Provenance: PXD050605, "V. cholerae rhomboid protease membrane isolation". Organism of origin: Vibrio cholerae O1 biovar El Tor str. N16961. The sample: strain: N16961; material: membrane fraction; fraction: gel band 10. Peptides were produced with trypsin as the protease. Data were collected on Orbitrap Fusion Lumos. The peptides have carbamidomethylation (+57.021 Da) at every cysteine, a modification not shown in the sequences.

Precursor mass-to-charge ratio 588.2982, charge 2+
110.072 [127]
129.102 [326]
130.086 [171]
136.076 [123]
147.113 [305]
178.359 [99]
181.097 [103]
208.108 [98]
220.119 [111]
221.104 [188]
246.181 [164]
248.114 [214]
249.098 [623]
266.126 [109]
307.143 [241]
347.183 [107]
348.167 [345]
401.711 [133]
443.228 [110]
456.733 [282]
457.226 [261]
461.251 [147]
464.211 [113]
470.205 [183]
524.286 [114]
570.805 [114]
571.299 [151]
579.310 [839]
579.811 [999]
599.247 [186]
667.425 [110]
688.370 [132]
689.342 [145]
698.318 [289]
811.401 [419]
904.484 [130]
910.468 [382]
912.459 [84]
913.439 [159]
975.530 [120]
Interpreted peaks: 147.11 -> y1 | 307.14 -> y2 | 470.21 -> y3 | 599.25 -> y4 | 698.32 -> y5 | 811.40 -> y6 | 910.47 -> y7 | 266.13 -> b2 | 129.10 -> y1-H2O | 130.09 -> y1-NH3 | 248.11 -> b2-H2O | 249.10 -> b2-NH3 | 347.18 -> b3-H2O | 348.17 -> b3-NH3 | 461.25 -> b4-NH3 | 688.37 -> b6-H2O | 110.07 -> immonium H | 136.08 -> immonium Y
Likeliest peptide: QHVIVEYCK (confidence 99%)
Mods: only the fixed ones; Molecular formula: C52H82N14O15S; Monoisotopic mass: 1174.5805 Da; Precursor mass error: +1.2 ppm; Matched intensity: 49%; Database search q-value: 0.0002; From protein: Regulator of sigma D (VC_0330, Q9KV28); Organism: Vibrio cholerae